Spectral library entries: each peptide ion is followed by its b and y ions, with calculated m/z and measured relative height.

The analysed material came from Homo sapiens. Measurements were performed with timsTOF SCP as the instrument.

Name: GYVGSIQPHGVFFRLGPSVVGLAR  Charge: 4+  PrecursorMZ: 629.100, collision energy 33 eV
```
320.160 <59> [b3]
515.330 <63> [y5]
802.409 <9> [b8]
905.018 <100> [y17(2+)]
968.589 <71> [y10]
969.047 <89> [y18(2+)]
```

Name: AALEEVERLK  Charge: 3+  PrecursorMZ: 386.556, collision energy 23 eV
```
322.708 <62> [y5(2+)]
387.229 <56> [y6(2+)]
416.298 <23> [y3]
451.751 <72> [y7(2+)]
508.293 <54> [y8(2+)]
514.251 <25> [b5]
543.811 <100> [y9(2+)]
545.341 <37> [y4]
644.409 <14> [y5]
773.452 <50> [y6]
902.494 <56> [y7]
```

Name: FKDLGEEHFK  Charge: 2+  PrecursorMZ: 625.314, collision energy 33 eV
```
391.198 <86> [b3]
431.240 <100> [y3]
746.347 <98> [y6]
859.431 <99> [y7]
974.458 <71> [y8]
```

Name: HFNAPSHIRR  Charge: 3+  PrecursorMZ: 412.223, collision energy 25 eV
```
285.135 <37> [b2]
331.220 <45> [y2]
383.228 <32> [y6(2+)]
396.183 <17> [b7(2+)]
399.178 <34> [b3]
418.746 <39> [y7(2+)]
444.304 <29> [y3]
470.215 <27> [b4]
475.768 <100> [y8(2+)]
549.302 <83> [y9(2+)]
567.267 <23> [b5]
581.363 <21> [y4]
654.299 <21> [b6]
668.395 <32> [y5]
765.448 <30> [y6]
836.485 <20> [y7]
```

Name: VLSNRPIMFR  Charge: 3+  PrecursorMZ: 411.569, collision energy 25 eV
```
322.187 <12> [y2]
410.237 <23> [y6(2+)]
453.228 <29> [y3]
467.258 <21> [y7(2+)]
510.774 <100> [y8(2+)]
566.312 <11> [y4]
567.316 <52> [y9(2+)]
570.336 <3> [b5]
663.365 <19> [y5]
667.389 <10> [b6]
```

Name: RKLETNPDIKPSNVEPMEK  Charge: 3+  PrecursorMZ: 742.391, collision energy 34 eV
```
504.249 <37> [y4]
515.747 <85> [y9(2+)]
636.337 <40> [y11(2+)]
742.377 <100> [y13(2+)]
742.421 <10> [b6]
954.500 <47> [b8]
1030.487 <25> [y9]
```

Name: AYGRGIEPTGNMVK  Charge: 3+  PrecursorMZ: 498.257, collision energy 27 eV
```
373.697 <73> [y7(2+)]
374.193 <72> [b7(2+)]
377.222 <62> [y3]
448.230 <41> [b4]
491.265 <78> [y4]
505.252 <66> [b5]
548.286 <48> [y5]
618.336 <49> [b6]
629.832 <84> [y12(2+)]
649.334 <48> [y6]
711.364 <65> [y13(2+)]
746.387 <100> [y7]
747.378 <37> [b7]
```

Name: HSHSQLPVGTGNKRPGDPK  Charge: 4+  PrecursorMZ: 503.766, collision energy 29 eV
```
244.166 <35> [y2]
289.128 <55> [b5(2+)]
345.670 <88> [b6(2+)]
362.157 <34> [b3]
394.196 <32> [b7(2+)]
449.189 <34> [b4]
513.267 <37> [y5]
563.802 <87> [y11(2+)]
577.248 <65> [b5]
613.336 <32> [y12(2+)]
661.862 <100> [y13(2+)]
669.368 <38> [y6]
690.332 <48> [b6]
797.463 <23> [y7]
827.432 <26> [b16(2+)]
1126.596 <26> [y11]
1225.665 <29> [y12]
```